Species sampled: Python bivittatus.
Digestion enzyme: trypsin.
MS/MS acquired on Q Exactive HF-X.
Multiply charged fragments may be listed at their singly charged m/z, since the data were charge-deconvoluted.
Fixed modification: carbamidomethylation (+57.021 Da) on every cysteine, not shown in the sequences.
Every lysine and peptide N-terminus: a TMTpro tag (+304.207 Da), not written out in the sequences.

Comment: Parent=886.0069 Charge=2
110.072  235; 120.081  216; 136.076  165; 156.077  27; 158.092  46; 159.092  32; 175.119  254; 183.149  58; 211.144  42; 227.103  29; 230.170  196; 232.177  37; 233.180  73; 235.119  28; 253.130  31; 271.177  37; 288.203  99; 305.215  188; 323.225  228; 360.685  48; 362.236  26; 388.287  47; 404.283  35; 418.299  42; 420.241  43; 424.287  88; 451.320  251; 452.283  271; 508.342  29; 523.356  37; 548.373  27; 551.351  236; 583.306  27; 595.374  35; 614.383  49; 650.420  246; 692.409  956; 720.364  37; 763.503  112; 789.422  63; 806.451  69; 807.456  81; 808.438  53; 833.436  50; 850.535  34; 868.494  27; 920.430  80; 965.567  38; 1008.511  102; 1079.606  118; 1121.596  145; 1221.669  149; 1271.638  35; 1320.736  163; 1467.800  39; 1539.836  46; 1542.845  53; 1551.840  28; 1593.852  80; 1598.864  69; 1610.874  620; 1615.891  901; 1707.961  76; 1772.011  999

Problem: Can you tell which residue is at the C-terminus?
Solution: Arginine (R).

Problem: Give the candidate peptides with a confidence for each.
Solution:
* FVVLSN(+0.98)NYLQIR	firm

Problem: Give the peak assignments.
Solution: 120.081 Imm-F; 136.076 Imm-Y; 158.092 y1-NH3; 175.119 y1; 271.177 y2-NH3; 288.203 y2; 305.215 whole tag; 424.287 a1; 452.283 b1; 523.356 a2; 551.351 b2; 650.420 b3; 692.409 y5; 763.503 b4; 789.422 y6-NH3; 806.451 y6; 850.535 b5; 965.567 b6; 1008.511 y8; 1079.606 b7; 1121.596 y9

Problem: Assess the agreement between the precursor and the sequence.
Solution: The expected m/z is 886.0073, making the error -0.5 ppm.